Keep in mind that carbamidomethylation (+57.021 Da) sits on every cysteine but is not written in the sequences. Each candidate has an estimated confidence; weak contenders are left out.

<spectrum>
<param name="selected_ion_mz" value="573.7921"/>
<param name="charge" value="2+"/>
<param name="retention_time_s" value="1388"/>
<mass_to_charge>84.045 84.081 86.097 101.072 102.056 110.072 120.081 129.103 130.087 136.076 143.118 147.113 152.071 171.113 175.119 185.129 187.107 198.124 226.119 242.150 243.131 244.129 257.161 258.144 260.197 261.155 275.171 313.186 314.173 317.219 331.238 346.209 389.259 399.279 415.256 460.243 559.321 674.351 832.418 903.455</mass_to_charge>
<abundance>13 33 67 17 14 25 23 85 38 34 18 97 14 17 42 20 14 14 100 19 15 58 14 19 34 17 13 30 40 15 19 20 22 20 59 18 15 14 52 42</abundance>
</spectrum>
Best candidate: GSVAGTDVNAQK
Estimated confidence: 99%
Runners-up: -
Calculated monoisotopic mass: 1145.5677 Da; Precursor error: +1.7 ppm; Bonds covered: 7 of 11; Protein: Probable ATP-dependent RNA helicase DDX23 (ddx-23, Q95QN2); Protein's organism: Caenorhabditis elegans; Neutral mass: 1145.570 Da
Peak annotations: 84.05 = immonium Q-NH3; 84.08 = immonium K-NH3; 101.07 = immonium Q; 129.10 = y1-H2O; 130.09 = y1-NH3; 147.11 = y1; 226.12 = b3-H2O; 244.13 = b3; 257.16 = y2-H2O; 258.14 = y2-NH3; 275.17 = y2; 346.21 = y3; 559.32 = y5; 674.35 = y6; 832.42 = y8; 903.46 = y9

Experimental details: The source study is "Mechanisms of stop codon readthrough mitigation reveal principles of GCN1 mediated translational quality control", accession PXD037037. The study covers Caenorhabditis elegans and Homo sapiens. Proteins were cut into peptides with trypsin. The fragmentation method was HCD, and the measurements were made on Q Exactive HF.